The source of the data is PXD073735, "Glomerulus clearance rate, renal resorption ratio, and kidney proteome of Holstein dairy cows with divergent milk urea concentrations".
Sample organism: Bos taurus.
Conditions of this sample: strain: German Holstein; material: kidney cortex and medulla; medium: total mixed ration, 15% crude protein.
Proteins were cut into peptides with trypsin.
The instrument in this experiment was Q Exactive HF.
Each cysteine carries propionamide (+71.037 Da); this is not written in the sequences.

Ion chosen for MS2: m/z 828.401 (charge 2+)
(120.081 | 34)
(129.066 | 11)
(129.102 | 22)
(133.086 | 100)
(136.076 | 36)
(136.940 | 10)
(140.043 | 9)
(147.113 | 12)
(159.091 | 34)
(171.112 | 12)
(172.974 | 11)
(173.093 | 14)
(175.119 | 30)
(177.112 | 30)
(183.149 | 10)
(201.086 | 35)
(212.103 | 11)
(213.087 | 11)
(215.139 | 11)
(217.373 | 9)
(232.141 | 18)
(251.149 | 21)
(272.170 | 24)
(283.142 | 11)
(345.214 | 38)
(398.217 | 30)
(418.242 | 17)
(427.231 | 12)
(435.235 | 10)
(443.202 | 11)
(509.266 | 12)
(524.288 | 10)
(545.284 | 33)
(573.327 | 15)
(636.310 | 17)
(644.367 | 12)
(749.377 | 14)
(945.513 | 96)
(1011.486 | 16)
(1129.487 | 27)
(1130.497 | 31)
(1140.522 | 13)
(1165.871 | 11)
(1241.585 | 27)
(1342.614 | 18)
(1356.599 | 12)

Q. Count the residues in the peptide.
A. It contains 14 residues.

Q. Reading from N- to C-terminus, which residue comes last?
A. R, arginine.

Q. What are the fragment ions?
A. {"y1 +R": 175.12, "y2 +G": 232.14, "y5 +QEF": 636.31, "y8 +DFL": 1011.49, "y9 +E": 1140.52, "y10 +T": 1241.59, "y11 +T": 1342.61, "b2 +AE": 201.09, "a2": 173.09, "imm F": 120.08}

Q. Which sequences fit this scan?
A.
- AEITTEDFLQEFGR: 0.99

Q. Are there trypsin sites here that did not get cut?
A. It has none.

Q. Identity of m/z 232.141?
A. m/z 232.141 is identified as y2, representing the last 2 residues (GR), charge 1+.